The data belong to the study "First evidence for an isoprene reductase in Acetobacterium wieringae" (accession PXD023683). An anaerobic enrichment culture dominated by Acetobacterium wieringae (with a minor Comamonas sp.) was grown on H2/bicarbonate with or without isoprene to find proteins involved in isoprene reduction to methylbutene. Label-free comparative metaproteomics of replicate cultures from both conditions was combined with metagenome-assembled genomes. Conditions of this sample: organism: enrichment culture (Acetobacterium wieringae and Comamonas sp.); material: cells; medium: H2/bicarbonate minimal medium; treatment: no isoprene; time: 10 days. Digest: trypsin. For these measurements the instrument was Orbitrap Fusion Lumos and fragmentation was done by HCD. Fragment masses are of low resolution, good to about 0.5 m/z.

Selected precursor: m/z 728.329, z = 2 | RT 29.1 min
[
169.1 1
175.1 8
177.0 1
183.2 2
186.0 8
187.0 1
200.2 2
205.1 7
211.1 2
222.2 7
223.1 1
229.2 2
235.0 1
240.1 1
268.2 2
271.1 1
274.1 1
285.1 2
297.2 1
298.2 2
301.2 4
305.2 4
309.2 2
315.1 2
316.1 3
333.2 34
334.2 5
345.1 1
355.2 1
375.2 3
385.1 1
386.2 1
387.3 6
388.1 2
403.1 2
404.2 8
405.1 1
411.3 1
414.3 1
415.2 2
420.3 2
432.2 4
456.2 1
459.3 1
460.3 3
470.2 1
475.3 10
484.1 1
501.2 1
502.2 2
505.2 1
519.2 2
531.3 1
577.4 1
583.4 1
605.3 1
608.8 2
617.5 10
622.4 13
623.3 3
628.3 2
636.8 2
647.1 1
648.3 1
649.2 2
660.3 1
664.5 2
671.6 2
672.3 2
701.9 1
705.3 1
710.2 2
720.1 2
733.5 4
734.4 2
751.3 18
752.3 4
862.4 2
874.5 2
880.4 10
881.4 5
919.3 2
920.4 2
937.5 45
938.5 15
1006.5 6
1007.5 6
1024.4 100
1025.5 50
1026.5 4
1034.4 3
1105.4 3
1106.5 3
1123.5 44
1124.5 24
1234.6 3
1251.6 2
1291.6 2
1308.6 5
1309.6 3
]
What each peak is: 175.1: y1, 205.1: b2, 305.2: a3, 316.1: b3-NH3, 333.2: b3, 387.3: y3-NH3, 388.1: y3-NH3 13C, 404.2: y3, 405.1: y3 13C, 432.2: b4, 460.3: y8-H2O++, 475.3: y4, 617.5: y11-H2O++, 622.4: y5, 623.3: y5 13C, 733.5: y6-H2O, 751.3: y6, 752.3: y6 13C, 880.4: y7, 881.4: y7 13C, 937.5: y8, 938.5: y8 13C, 1006.5: y9-H2O, 1024.4: y9, 1025.5: y9 13C, 1034.4: b10-H2O, 1123.5: y10, 1124.5: y10 13C, 1234.6: y11-NH3, 1308.6: y12, 1309.6: y12 13C
First choice: FGQVSGEEFANDR (prob. 99%)
Elemental formula: C62H90N18O23
Calculated monoisotopic mass: 1454.6426 Da
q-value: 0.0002
Order not shown by the fragments: N11-D12